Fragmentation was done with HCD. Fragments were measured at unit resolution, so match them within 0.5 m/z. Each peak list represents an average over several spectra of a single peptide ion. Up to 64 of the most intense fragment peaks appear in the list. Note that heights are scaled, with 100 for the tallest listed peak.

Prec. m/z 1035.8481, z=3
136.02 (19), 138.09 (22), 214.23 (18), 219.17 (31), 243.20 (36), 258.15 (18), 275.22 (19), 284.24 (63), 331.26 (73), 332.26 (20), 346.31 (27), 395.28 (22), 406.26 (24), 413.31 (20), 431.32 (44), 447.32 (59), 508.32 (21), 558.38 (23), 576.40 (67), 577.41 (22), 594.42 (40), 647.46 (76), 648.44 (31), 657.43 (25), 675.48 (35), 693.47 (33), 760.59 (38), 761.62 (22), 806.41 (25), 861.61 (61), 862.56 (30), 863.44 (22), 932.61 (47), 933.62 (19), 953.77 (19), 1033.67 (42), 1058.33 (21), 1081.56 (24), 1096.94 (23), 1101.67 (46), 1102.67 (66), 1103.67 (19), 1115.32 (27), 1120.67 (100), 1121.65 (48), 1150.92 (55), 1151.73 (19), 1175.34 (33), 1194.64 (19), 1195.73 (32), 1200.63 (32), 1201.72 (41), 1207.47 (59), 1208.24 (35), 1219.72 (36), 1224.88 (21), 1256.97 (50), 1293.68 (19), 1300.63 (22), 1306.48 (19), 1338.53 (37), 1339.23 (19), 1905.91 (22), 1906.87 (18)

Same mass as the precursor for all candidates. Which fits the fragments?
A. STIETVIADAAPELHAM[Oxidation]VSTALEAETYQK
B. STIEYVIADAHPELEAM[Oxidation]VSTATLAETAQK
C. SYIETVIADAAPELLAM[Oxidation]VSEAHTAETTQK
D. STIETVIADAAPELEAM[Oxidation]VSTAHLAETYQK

Choice B, STIEYVIADAHPELEAM[Oxidation]VSTATLAETAQK.

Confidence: 0.99
Identified fragments: 138.09 y2^2 | 258.15 y2-NH3 | 275.22 y2 | 284.24 b3-H2O | 346.31 y3 | 413.31 b4-H2O | 431.32 b4 | 447.32 y4 | 558.38 y5-H2O | 576.40 y5 | 577.41 y5 iso1 | 594.42 b5 | 647.46 y6 | 648.44 y6 iso1 | 675.48 b6-H2O | 693.47 b6 | 760.59 y7 | 761.62 y7 iso1 | 806.41 b7 | 861.61 y8 | 862.56 y8 iso1 | 932.61 y9 | 933.62 y9 iso1 | 953.77 y18^2 | 1033.67 y10 | 1102.67 y11-H2O | 1115.32 y21^2 | 1120.67 y11 | 1121.65 y11 iso1 | 1150.92 y22^2 | 1200.63 b11 | 1201.72 y12-H2O | 1207.47 y23^2 | 1219.72 y12 | 1256.97 y24^2 | 1338.53 y25^2 | 1905.91 y18 | 1906.87 y18 iso1